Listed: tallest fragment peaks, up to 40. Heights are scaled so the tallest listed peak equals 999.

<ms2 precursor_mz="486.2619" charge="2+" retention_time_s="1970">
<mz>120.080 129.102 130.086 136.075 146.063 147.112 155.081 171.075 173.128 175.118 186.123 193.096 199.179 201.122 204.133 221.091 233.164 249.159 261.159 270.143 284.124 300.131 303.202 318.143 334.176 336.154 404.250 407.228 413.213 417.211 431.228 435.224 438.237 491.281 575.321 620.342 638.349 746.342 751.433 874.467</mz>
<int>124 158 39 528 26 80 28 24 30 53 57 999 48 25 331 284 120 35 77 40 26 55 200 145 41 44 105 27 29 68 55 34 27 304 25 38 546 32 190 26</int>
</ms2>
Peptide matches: {"GYIFSTVGK": "99%"}
Elemental formula: C46H70N10O13
Theoretical neutral mass: 970.5124 Da
Intensity explained: 88%
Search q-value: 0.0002
Residues whose order the peaks leave open: G1-Y2
Fragment assignments:
120.080  Imm-F
129.102  y1-H2O
130.086  y1-NH3
136.075  Imm-Y
147.112  y1
173.128  int. TV-CO
186.123  y2-H2O
193.096  a2
201.122  int. TV
204.133  y2
221.091  b2
233.164  int. IF-CO
261.159  int. IF
303.202  y3
318.143  int. FST-H2O
334.176  b3
336.154  int. FST
404.250  y4
435.224  int. FSTV
491.281  y5
620.342  y6-H2O
638.349  y6
751.433  y7

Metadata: The proteins were cleaved with trypsin. Spectra were acquired by HCD fragmentation; the instrument was Orbitrap Exploris 480.